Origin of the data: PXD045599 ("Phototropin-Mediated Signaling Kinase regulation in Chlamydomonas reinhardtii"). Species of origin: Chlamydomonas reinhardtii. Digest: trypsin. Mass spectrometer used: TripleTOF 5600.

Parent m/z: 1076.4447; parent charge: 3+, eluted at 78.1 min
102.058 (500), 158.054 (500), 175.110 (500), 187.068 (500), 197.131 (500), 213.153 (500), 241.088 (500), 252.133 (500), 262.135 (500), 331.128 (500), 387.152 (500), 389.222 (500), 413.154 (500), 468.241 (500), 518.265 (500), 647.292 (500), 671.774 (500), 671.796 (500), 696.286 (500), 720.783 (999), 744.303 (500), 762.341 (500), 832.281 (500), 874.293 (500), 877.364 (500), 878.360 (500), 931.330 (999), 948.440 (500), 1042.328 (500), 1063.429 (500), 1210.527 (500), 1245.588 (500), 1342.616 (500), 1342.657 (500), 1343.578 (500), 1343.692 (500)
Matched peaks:
ion	m/z
y3	389.222
y4	518.265
y5	647.292
y6	762.341
y7	877.364
y9	1063.429
y12++	720.783
b2	187.068
b9	832.281
b10	931.330
y6-H2O	744.303
y12-H3PO4	1342.616
y12-H3PO4++	671.796
GDDV internal	387.152
imm E	102.058
y7 13C	878.360
Proposed peptide: ADGDDAGDDVEELDALGEPLS(+79.97)DADDEEVDR
Confidence: highly likely
Chemical formula: C125H192N33O65P | Precursor error: +20.2 ppm | Intensity explained: 47% | Cleavages seen: 10 of 29 | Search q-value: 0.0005 | Protein match: CCAAT-binding factor domain-containing protein (CHLRE_10g459600v5, A0A2K3DBU2) | Measured neutral mass: 3226.312 Da | Residues the ladder does not order: A1-D2, G3-D9, E11-E18, P19-S21, D22-A23, V28-R30